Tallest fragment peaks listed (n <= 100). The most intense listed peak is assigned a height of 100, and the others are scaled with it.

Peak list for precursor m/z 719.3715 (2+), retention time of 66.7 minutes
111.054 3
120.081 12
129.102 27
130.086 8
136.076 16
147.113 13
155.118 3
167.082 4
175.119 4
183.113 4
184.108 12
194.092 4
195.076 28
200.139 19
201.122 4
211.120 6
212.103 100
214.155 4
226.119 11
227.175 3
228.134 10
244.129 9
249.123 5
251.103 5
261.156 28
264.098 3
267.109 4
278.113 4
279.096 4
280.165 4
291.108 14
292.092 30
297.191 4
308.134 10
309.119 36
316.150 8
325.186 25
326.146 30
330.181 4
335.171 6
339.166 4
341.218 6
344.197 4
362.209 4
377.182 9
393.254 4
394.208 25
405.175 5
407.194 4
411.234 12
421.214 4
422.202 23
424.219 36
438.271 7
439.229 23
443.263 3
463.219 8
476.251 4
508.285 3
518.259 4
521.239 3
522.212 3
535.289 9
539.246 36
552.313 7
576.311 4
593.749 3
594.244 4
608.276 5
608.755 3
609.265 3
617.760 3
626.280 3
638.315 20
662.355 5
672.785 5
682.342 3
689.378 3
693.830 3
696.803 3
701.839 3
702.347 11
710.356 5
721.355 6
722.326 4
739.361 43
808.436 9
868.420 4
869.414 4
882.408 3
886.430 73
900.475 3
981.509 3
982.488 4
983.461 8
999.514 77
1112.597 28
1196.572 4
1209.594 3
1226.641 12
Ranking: {"NPNILFTVDYNK": "very strong"}
Modifications: none
Calculated mass: 1436.7300 Da
Mass error: -1.1 ppm
Bonds covered: 11 of 11
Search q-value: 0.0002
Order not fixed by the main ion series: none
Peak labels: imm. F 120.08, y1-H2O 129.10, y1-NH3 130.09, imm. Y 136.08, y1 147.11, int(TV-H2O) 183.11, a2 184.11, b2-H2O 194.09, b2-NH3 195.08, int(NI-CO) 200.14, int(TV) 201.12, b2 212.10, int(IL) 227.18, int(NI) 228.13, y2-NH3 244.13, int(FT) 249.12, int(DY-CO) 251.10, y2 261.16, int(YN) 278.11, int(DY) 279.10, b3-H2O 308.13, b3-NH3 309.12, int(TVD) 316.15, int(PNI) 325.19, b3 326.15, int(NIL) 341.22, int(LFT-H2O) 344.20, int(LFT) 362.21, y3-NH3 407.19, a4 411.23, b4-NH3 422.20, y3 424.22, int(PNIL) 438.27, b4 439.23, int(FTVD) 463.22, y4-H2O 521.24, b5-NH3 535.29, y4 539.25, b5 552.31, y5 638.32, y11(2+) 662.36, y6-H2O 721.36, y6 739.36, y7-H2O 868.42, y7 886.43, y8-H2O 981.51, y8-NH3 982.49, y8 999.51, y9 1112.60, y10 1226.64
Further peaks fit a co-eluting peptide: QLNVTQMDVFSR [z=2] - y1 175.12, y4 508.29, y7 882.41, y8 983.46, y10 1196.57

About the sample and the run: Sample source (organism): Segatella baroniae B14. Sample details: strain: B14; material: cells; medium: M2-B. Cleaved with trypsin. The fragmentation method was HCD, and the measurements were made on Q Exactive HF.